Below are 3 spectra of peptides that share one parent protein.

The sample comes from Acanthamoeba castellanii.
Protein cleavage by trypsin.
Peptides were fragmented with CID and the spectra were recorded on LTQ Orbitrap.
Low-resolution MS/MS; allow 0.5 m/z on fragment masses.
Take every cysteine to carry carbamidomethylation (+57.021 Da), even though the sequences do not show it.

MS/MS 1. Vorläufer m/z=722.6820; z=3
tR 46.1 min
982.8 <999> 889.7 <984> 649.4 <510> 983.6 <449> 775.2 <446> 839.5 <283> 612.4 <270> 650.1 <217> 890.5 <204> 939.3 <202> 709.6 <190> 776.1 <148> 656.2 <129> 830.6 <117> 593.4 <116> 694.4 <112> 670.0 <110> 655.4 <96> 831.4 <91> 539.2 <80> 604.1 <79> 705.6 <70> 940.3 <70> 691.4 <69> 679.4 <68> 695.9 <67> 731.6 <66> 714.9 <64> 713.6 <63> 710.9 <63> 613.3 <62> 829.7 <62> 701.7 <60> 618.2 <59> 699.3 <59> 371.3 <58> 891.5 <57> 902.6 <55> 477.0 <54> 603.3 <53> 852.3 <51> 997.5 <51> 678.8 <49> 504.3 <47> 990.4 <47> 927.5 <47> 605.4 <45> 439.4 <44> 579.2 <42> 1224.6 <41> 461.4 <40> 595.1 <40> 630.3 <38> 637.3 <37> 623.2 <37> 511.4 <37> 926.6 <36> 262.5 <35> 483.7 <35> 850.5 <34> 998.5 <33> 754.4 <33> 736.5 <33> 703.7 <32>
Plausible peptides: {"AMSVTQIPDFHSGIQDTYR": "very strong"}
Labelled peaks: y3 (439.4), y9^2 (539.2), y15^3 (593.4), y10^2 (612.4), b6 (618.2), y17^3 (655.4), y11^2 (670.0), y12-H2O^2 (709.6), b7 (731.6), y13^2 (775.2), y7 (852.3), y15^2 (889.7), y8 or y16^2 (939.3), y17^2 (982.8)

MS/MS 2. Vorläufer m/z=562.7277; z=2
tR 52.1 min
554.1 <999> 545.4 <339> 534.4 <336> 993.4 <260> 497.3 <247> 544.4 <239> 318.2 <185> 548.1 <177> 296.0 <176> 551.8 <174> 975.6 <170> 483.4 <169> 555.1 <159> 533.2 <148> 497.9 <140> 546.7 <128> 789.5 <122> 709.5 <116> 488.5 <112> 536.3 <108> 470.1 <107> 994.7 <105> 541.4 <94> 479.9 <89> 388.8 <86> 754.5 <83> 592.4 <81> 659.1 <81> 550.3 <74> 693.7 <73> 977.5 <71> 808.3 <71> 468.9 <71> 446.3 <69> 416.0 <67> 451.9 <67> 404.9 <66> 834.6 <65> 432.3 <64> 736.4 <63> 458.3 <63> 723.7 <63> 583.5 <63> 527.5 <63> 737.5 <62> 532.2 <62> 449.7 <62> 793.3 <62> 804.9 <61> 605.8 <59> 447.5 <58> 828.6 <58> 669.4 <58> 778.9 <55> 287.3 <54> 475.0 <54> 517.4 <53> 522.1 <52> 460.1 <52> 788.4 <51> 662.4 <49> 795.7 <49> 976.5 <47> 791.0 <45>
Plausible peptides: {"SWDGSCNWL": "very strong"}
Labelled peaks: y2 (318.2), y3 (432.3), b4 (446.3), b5 (533.2), parent-H2O^2 (554.1), y4 (592.4), y5-NH3 (662.4), y6 (736.4), b8 (993.4)

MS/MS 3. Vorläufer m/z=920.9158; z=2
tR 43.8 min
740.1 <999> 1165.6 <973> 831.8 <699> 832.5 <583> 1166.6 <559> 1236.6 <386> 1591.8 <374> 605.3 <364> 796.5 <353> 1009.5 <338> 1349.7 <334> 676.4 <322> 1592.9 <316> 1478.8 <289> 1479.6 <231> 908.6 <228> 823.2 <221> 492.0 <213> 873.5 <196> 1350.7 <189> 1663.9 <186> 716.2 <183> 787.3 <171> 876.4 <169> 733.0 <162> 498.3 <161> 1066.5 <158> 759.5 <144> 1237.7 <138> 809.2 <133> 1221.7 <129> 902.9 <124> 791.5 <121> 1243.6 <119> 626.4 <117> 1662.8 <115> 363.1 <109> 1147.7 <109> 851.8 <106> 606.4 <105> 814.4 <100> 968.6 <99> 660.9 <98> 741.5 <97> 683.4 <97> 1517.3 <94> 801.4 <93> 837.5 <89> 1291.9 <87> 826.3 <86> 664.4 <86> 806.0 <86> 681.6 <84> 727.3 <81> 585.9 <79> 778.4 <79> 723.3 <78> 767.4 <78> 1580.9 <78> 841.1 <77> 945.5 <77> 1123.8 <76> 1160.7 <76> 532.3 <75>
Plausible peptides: {"KYDAADDETGVALELAC": "very strong"}
Labelled peaks: y3 (363.1), b5-NH3 (532.3), y5 (605.3), y5 M+1 (606.4), b6 (664.4), y6 (676.4), b14^2 (740.1), b15^2 (796.5), y8-H2O (814.4), y8 (832.5), b8 (908.6), b9 (1009.5), b10 (1066.5), y11-NH3 (1160.7), b11 (1165.6), b11 M+1 (1166.6), b12 (1236.6), b12 M+1 (1237.7), b13 (1349.7), b13 M+1 (1350.7), b14 (1478.8), b14 M+1 (1479.6), b15 (1591.8), b15 M+1 (1592.9), b16 (1662.8)

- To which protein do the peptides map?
  linoleate 8R-lipoxygenase (ACA1_097600, L8GJT1).

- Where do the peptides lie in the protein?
  SWDGSCNWL (120-128), AMSVTQIPDFHSGIQDTYR (482-500), KYDAADDETGVALELAC (854-870).

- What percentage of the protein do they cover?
  Residues covered: 45; residues in the protein: 1175; coverage: 4%.